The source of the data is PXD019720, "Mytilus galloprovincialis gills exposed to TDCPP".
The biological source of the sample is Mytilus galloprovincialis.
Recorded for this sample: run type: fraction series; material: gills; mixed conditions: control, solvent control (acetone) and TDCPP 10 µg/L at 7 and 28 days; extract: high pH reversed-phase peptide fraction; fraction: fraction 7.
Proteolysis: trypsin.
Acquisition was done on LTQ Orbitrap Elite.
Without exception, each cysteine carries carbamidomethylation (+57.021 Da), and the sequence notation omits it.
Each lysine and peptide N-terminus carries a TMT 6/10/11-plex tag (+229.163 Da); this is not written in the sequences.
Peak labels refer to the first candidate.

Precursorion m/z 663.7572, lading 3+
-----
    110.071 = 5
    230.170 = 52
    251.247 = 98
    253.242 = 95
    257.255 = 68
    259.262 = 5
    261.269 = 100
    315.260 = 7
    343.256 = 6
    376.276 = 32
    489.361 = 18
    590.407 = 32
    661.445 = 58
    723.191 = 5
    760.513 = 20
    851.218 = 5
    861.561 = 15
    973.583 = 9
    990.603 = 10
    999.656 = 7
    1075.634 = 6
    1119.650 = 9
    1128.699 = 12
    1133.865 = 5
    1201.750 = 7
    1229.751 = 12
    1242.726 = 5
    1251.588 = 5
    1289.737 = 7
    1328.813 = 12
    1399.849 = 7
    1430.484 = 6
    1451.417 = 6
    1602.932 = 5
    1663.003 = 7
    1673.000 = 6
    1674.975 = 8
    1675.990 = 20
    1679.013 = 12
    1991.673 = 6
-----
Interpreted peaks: y1 +K at 376.28, y2 +L at 489.36, y3 +T at 590.41, y4 +A at 661.45, y5 +V at 760.51, y6 +T at 861.56, y7 +E at 990.60, y8 +E at 1119.65, y10 +GL at 1289.74, b1 +I at 343.26, b5 at 999.66, b6 +E at 1128.70, b7 +T at 1229.75, b8 +V at 1328.81, b9 +A at 1399.85, y7-NH3 at 973.58, a1 at 315.26, a7 at 1201.75, cleaved tag at 230.17
Possible sequences: {"IKGLEETVATLK": "99%"}
Modified residues: only the fixed ones
Elemental formula: C82[13C]12H164N17[15N]3O25
Precursor mass error: +0.4 ppm
Cleavages seen: 10 of 11
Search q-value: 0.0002